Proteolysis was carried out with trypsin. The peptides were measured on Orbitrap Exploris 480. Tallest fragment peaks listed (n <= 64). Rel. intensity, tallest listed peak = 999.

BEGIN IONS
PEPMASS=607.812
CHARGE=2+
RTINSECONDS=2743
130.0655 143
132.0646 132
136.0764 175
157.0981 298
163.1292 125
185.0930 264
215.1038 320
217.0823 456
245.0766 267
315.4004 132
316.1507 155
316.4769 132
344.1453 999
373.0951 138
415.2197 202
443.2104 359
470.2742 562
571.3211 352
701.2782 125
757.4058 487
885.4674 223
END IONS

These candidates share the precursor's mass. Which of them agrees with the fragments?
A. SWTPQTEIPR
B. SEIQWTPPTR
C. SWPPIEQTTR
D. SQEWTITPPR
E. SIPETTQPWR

B, which is SEIQWTPPTR. b and y ions with a match: 0 for A, 5 for B, 0 for C, 1 for D and 0 for E.

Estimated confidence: very high
Labelled peaks: 470.2742 [y4], 571.3211 [y5], 757.4058 [y6], 885.4674 [y7], 217.0823 [b2]